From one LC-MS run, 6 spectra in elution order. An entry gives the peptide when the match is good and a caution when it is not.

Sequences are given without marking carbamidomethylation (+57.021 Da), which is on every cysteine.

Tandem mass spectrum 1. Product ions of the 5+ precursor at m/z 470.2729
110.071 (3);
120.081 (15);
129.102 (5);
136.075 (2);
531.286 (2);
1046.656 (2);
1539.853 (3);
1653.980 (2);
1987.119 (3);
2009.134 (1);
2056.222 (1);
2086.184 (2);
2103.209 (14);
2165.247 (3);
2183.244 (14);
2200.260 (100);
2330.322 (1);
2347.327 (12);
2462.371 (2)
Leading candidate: FPVGRVHRLLRKGHYAERVG
Probability: 60%
Neutral mass: 2346.328 Da
Peak labels:
* 531.29 = y5+
* 2103.21 = y18+
* 2200.26 = y19+
* 1653.98 = b14+
* 1987.12 = y17-NH3+
* 2086.18 = y18-NH3+
* 2183.24 = y19-NH3+
* 2347.33 = p+
* 110.07 = imm H
* 120.08 = imm F
* 136.08 = imm Y

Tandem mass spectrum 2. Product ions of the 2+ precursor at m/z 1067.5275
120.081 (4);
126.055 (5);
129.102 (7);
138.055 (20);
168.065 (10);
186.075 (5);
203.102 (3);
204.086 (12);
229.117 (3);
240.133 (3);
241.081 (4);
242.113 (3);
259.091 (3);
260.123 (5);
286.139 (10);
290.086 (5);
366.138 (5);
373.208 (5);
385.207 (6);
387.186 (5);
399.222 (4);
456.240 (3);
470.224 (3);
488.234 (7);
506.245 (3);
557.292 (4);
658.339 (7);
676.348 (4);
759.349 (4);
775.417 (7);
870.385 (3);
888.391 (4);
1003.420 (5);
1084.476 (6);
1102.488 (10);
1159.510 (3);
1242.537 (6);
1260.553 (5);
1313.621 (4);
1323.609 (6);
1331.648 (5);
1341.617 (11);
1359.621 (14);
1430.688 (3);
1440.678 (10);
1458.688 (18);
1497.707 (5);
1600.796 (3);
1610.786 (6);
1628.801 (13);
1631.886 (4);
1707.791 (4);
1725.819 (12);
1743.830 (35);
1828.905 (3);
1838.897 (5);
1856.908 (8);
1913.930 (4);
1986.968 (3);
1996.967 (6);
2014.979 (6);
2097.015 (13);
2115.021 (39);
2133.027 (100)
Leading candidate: EEEDKKEDVGTVVGIDLGTT
Probability: 99%
Calculated monoisotopic mass: 2133.0325 Da | Share of listed intensity explained: 52% | Source protein: Endoplasmic reticulum chaperone BiP (Hspa5, P20029) | Neutral mass: 2133.040 Da
Peak labels:
* 506.25 = y5+
* 676.35 = y7+
* 775.42 = y8+
* 1631.89 = y16+
* 259.09 = b2+
* 759.35 = b6+
* 888.39 = b7+
* 1003.42 = b8+
* 1102.49 = b9+
* 1159.51 = b10+
* 1260.55 = b11+
* 1359.62 = b12+
* 1458.69 = b13+
* 1628.80 = b15+
* 1743.83 = b16+
* 1856.91 = b17+
* 1913.93 = b18+
* 2014.98 = b19+
* 203.10 = y2-H2O+
* 260.12 = y3-H2O+
* 373.21 = y4-H2O+
* 488.23 = y5-H2O+
* 658.34 = y7-H2O+
* 1986.97 = y19-H2O+
* 241.08 = b2-H2O+
* 870.39 = b7-H2O+
* 1084.48 = b9-H2O+
* 1242.54 = b11-H2O+
* 1341.62 = b12-H2O+
* 1440.68 = b13-H2O+
* 1497.71 = b14-H2O+
* 1610.79 = b15-H2O+
* 1725.82 = b16-H2O+
* 1838.90 = b17-H2O+
* 1996.97 = b19-H2O+
* 1600.80 = a15+
* 1828.91 = a17+
* 229.12 = int ID
* 286.14 = int GID
* 385.21 = int VGID
* 387.19 = int DLGT
* 399.22 = int GIDL

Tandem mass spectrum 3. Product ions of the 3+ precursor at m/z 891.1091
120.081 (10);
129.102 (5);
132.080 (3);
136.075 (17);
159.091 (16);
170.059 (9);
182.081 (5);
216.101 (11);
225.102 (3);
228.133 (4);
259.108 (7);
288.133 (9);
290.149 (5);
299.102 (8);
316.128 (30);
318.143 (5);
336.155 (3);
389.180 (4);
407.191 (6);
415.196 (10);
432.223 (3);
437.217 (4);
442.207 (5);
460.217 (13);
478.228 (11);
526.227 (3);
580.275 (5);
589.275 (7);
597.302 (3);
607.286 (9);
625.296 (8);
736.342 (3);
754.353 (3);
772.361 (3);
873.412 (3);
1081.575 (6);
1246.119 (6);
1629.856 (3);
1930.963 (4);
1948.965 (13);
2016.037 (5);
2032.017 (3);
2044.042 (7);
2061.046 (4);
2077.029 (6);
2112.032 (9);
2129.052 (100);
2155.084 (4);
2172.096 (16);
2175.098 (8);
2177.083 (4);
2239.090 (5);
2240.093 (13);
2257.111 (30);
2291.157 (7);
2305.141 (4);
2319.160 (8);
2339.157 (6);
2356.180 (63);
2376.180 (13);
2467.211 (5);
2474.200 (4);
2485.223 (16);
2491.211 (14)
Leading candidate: WEVQPATFRCVTDRLAIQFGNY
Probability: 99%
Calculated monoisotopic mass: 2670.3013 Da | Share of listed intensity explained: 66% | Source protein: Biglycan (Bgn, P28653) | Neutral mass: 2670.305 Da
Peak labels:
* 182.08 = y1+
* 1081.58 = y9+
* 2032.02 = y17+
* 2129.05 = y18+
* 2257.11 = y19+
* 2356.18 = y20+
* 2485.22 = y21+
* 316.13 = b2+
* 415.20 = b3+
* 1930.96 = b16+
* 2044.04 = b17+
* 2172.10 = b18+
* 2319.16 = b19+
* 2376.18 = b20+
* 2112.03 = y18-NH3+
* 2239.09 = y19-H2O+
* 2240.09 = y19-NH3+
* 2339.16 = y20-NH3+
* 2467.21 = y21-H2O+
* 526.23 = b4-NH3+
* 2155.08 = b18-NH3+
* 288.13 = a2+
* 2016.04 = a17+
* 2291.16 = a19+
* 228.13 = int VQ
* 120.08 = imm F
* 136.08 = imm Y
* 159.09 = imm W

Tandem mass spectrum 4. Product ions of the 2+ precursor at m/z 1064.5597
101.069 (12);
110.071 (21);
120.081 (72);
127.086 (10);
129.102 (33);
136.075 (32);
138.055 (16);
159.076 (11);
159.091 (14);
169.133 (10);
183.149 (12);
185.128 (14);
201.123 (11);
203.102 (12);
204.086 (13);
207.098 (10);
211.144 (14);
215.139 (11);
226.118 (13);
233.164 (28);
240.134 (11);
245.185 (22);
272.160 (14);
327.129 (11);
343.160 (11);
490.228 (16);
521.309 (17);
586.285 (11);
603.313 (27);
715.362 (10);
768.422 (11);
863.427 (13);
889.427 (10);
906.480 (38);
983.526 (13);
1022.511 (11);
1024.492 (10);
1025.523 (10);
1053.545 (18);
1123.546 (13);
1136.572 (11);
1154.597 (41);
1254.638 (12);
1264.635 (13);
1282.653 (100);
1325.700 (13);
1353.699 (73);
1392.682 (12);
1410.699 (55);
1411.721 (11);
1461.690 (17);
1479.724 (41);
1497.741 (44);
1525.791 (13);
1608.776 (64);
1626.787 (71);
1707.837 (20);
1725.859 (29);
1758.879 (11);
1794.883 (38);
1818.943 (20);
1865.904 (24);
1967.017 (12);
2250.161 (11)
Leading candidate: FIDNIFRFTQAGSEVSALL
Probability: 99%
Calculated monoisotopic mass: 2127.1001 Da | Share of listed intensity explained: 67% | Source protein: ATP synthase F(1) complex catalytic subunit beta, mitochondrial (Atp5f1b, P56480) | Neutral mass: 2127.105 Da
Peak labels:
* 245.19 = y2+
* 1525.79 = y14+
* 490.23 = b4+
* 603.31 = b5+
* 906.48 = b7+
* 1053.55 = b8+
* 1154.60 = b9+
* 1282.65 = b10+
* 1353.70 = b11+
* 1410.70 = b12+
* 1497.74 = b13+
* 1626.79 = b14+
* 1725.86 = b15+
* 863.43 = b15++
* 586.29 = b5-NH3+
* 1136.57 = b9-H2O+
* 1264.64 = b10-H2O+
* 1479.72 = b13-H2O+
* 1608.78 = b14-H2O+
* 1707.84 = b15-H2O+
* 1794.88 = b16-H2O+
* 1865.90 = b17-H2O+
* 233.16 = a2+
* 1325.70 = a11+
* 159.08 = int SA
* 185.13 = int AL
* 272.16 = int SAL
* 343.16 = int IDN
* 101.07 = imm Q
* 120.08 = imm F

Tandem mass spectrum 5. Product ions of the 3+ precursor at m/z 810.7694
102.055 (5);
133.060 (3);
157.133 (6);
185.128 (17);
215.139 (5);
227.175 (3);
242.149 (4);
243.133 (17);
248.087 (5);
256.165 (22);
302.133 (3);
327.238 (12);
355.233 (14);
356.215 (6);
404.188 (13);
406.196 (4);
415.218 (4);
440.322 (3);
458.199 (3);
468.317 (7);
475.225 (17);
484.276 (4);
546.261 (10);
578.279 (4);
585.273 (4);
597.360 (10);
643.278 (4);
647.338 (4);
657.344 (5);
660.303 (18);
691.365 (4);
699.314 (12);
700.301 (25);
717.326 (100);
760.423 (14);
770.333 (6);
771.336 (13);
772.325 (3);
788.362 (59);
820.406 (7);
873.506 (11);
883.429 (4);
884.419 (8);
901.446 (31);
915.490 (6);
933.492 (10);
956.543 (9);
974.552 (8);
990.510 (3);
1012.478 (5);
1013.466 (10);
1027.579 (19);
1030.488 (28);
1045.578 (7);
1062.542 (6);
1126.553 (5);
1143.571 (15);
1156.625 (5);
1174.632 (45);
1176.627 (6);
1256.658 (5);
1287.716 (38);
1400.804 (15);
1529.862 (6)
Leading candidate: LAAVLEYLTAEILELAGNAARDN
Probability: 99%
Calculated monoisotopic mass: 2429.2802 Da | Share of listed intensity explained: 89% | Neutral mass: 2429.286 Da
Peak labels:
* 133.06 = y1+
* 248.09 = y2+
* 404.19 = y3+
* 475.23 = y4+
* 546.26 = y5+
* 660.30 = y6+
* 717.33 = y7+
* 788.36 = y8+
* 901.45 = y9+
* 1030.49 = y10+
* 1143.57 = y11+
* 1256.66 = y12+
* 185.13 = b2+
* 256.17 = b3+
* 355.23 = b4+
* 468.32 = b5+
* 597.36 = b6+
* 760.42 = b7+
* 873.51 = b8+
* 974.55 = b9+
* 1174.63 = b11+
* 1287.72 = b12+
* 1400.80 = b13+
* 458.20 = y4-NH3+
* 643.28 = y6-NH3+
* 699.31 = y7-H2O+
* 700.30 = y7-NH3+
* 771.34 = y8-NH3+
* 883.43 = y9-H2O+
* 884.42 = y9-NH3+
* 1012.48 = y10-H2O+
* 1013.47 = y10-NH3+
* 1126.55 = y11-NH3+
* 956.54 = b9-H2O+
* 1027.58 = b10-H2O+
* 1156.63 = b11-H2O+
* 157.13 = a2+
* 327.24 = a4+
* 440.32 = a5+
* 215.14 = int LT
* 227.18 = int IL
* 242.15 = int AAV
* 243.13 = int LE
* 302.13 = int TAE
* 356.22 = int EIL
* 406.20 = int LEY
* 415.22 = int LTAE
* 102.06 = imm E

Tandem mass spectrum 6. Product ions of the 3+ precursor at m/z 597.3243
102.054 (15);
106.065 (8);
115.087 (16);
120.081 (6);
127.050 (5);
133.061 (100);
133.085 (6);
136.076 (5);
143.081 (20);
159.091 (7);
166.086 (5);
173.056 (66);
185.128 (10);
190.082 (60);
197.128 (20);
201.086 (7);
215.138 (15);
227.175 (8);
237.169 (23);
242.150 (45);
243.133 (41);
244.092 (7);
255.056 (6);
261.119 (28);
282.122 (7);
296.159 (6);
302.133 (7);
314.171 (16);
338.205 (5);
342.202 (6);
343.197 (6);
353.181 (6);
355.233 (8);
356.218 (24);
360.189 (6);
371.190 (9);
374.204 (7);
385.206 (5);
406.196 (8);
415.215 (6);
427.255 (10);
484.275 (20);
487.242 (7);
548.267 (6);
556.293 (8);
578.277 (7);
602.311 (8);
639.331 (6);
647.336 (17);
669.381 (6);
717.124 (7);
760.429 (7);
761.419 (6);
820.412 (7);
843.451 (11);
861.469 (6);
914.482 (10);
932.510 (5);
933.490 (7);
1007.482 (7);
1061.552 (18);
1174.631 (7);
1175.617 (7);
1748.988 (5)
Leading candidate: AAVLEYLTAEILELAGN
Probability: 99%
Calculated monoisotopic mass: 1788.9509 Da | Share of listed intensity explained: 76% | Neutral mass: 1788.951 Da
Peak labels:
* 133.06 = y1+
* 190.08 = y2+
* 261.12 = y3+
* 374.20 = y4+
* 143.08 = b2+
* 242.15 = b3+
* 355.23 = b4+
* 484.28 = b5+
* 647.34 = b6+
* 760.43 = b7+
* 861.47 = b8+
* 932.51 = b9+
* 1061.55 = b10+
* 1174.63 = b11+
* 173.06 = y2-NH3+
* 244.09 = y3-NH3+
* 115.09 = a2+
* 185.13 = int LA
* 197.13 = int LT-H2O
* 201.09 = int AE
* 215.14 = int LT
* 227.18 = int IL
* 243.13 = int LE
* 296.16 = int AEI-H2O
* 302.13 = int TAE
* 314.17 = int AEI
* 338.21 = int EIL-H2O
* 342.20 = int VLE
* 356.22 = int EIL
* 371.19 = int ELAG
* 406.20 = int LEY
* 415.22 = int LTAE
* 427.26 = int AEIL
* 102.05 = imm E
* 136.08 = imm Y

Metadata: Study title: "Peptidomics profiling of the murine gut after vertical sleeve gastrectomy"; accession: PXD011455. Species sampled: Mus musculus. Sample details: extract: 80% acetonitrile supernatant, HLB solid phase extraction, reduced and alkylated peptides. Data were acquired on peptides that had not been treated with a protease. Acquired on Q Exactive.